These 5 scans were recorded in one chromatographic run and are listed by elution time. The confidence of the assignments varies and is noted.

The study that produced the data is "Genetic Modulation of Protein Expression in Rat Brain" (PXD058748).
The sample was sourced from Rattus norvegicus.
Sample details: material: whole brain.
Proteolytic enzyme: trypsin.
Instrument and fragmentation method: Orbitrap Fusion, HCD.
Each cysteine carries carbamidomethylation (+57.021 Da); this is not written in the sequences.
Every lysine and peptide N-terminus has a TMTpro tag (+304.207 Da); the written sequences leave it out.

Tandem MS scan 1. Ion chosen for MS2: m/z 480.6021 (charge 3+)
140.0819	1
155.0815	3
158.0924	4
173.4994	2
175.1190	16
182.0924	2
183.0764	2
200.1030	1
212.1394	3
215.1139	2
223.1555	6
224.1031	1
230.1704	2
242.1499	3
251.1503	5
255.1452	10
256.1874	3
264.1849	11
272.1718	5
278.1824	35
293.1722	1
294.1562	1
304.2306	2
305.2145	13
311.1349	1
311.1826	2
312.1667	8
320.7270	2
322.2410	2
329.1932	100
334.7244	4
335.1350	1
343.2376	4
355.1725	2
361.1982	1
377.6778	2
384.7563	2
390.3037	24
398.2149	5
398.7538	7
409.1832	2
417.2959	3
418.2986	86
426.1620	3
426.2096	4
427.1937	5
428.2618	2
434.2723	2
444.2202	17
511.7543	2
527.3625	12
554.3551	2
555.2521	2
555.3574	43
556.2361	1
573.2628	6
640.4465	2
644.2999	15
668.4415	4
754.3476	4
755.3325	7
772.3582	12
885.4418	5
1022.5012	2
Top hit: LAQHLEDGPR - 95%
Fragment annotation: GP internal (155.0815); y1-NH3 (158.0924); y1 (175.1190); AQ internal (200.1030); HL-CO internal (223.1555); HL internal (251.1503); y2-NH3 (255.1452); y2 (272.1718); intact tag (305.2145); y3-H2O (311.1826); y3-NH3 (312.1667); y3 (329.1932); a1 (390.3037); b1 (418.2986); y4-H2O (426.2096); y4-NH3 (427.1937); b5++ (434.2723); y4 (444.2202); y9++ (511.7543); y5-H2O (555.2521); y5-NH3 (556.2361); y5 (573.2628); y9 (1022.5012)

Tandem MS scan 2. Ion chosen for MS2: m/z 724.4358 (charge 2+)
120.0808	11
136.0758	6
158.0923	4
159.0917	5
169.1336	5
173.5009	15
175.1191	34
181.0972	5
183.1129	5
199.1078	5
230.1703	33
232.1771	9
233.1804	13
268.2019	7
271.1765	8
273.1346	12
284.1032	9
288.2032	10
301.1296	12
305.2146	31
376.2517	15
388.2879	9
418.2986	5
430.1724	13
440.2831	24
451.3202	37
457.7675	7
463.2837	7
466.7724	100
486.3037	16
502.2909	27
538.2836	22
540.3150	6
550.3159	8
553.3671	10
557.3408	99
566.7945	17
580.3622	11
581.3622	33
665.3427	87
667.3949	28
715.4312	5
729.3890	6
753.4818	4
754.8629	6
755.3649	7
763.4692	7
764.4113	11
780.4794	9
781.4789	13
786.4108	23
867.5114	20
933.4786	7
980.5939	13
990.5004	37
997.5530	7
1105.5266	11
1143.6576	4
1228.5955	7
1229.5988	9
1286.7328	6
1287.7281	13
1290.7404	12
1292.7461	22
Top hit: YISLSEK - 90%
Fragment annotation: immonium Y (136.0758); intact tag (305.2146); a1 (440.2831); y1 (451.3202); a2 (553.3671); y2 (580.3622); b2 (581.3622); y3 (667.3949); p-H2O++ (715.4312); a4 (753.4818); b4-H2O (763.4692); y4 (780.4794); b4 (781.4789); y5 (867.5114); y6 (980.5939); b6 (997.5530)

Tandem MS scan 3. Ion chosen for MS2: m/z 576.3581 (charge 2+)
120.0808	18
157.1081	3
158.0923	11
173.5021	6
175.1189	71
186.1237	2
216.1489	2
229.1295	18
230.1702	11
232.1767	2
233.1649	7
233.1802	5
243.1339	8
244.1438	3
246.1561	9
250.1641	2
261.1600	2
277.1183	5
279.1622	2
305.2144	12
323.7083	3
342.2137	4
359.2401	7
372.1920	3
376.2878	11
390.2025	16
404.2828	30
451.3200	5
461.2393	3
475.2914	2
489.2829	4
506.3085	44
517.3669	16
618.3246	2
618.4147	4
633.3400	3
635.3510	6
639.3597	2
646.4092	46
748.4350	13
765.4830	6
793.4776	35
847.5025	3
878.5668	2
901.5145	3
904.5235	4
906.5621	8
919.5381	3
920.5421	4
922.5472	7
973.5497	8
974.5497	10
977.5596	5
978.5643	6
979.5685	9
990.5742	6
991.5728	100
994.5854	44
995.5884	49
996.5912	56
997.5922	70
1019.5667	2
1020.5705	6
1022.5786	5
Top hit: VLEFLAR - 70%
Fragment annotation: immonium F (120.0808); y1-H2O (157.1081); y1-NH3 (158.0923); y1 (175.1189); y2-NH3 (229.1295); FL-CO internal (233.1649); LE internal (243.1339); y2 (246.1561); FL internal (261.1600); EF internal (277.1183); intact tag (305.2144); y3-NH3 (342.2137); y3 (359.2401); LEF-H2O internal (372.1920); a1 (376.2878); LEF internal (390.2025); b1 (404.2828); EFLA internal (461.2393); y4-NH3 (489.2829); y4 (506.3085); b2 (517.3669); y5-NH3 (618.3246); a3 (618.4147); y5 (635.3510); b3 (646.4092); y6 (748.4350); a4 (765.4830); b4 (793.4776); a5 (878.5668); b5 (906.5621)

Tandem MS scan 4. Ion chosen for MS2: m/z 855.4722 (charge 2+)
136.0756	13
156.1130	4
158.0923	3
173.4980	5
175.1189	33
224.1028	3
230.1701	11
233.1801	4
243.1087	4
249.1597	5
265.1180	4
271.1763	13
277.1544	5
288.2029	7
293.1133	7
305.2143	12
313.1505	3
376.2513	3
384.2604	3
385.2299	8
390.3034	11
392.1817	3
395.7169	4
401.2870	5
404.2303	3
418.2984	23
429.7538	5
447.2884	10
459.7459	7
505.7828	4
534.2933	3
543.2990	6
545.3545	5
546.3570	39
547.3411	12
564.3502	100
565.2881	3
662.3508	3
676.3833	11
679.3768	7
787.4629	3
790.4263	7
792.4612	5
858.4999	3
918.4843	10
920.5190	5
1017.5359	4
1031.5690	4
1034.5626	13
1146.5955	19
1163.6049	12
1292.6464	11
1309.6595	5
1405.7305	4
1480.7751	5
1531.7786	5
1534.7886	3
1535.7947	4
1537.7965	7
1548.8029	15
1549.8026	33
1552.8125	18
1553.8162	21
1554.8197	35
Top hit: GFSGHNLEYLLR - 45%
Fragment annotation: immonium Y (136.0756); y1-NH3 (158.0923); y1 (175.1189); y2-NH3 (271.1763); y2 (288.2029); intact tag (305.2143); y3-NH3 (384.2604); y3 (401.2870); y4 (564.3502); b8-NH3++ (565.2881); b5 (790.4263); y7 (920.5190); b7 (1017.5359); b8 (1146.5955); b9-NH3 (1292.6464); b9 (1309.6595); b10-NH3 (1405.7305); b11 (1535.7947)

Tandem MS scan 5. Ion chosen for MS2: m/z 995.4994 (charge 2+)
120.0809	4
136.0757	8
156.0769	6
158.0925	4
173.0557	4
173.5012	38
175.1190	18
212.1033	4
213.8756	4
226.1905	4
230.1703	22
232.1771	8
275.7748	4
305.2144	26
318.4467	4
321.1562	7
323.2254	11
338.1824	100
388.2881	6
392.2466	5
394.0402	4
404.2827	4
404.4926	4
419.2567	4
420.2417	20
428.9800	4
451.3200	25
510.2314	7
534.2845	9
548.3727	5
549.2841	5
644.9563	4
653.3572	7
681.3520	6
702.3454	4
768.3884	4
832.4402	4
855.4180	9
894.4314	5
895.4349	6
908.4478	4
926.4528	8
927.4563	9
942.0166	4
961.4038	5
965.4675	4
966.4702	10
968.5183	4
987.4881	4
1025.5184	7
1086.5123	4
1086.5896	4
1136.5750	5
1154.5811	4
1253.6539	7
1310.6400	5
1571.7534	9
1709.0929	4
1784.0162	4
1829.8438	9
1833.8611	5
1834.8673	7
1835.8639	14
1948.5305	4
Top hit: DNFSSAVAGVVEGDYR - 95%
Fragment annotation: immonium F (120.0809); immonium Y (136.0757); y1-NH3 (158.0925); GD internal (173.0557); y1 (175.1190); intact tag (305.2144); y2-NH3 (321.1562); y2 (338.1824); a1 (392.2466); b1 (420.2417); y4 (510.2314); b2 (534.2845); a3 (653.3572); b3 (681.3520); b4 (768.3884); b5 (855.4180); y8 (894.4314); b6-H2O (908.4478); b6 (926.4528); b6 isotope (927.4563); y9 (965.4675); b7 (1025.5184)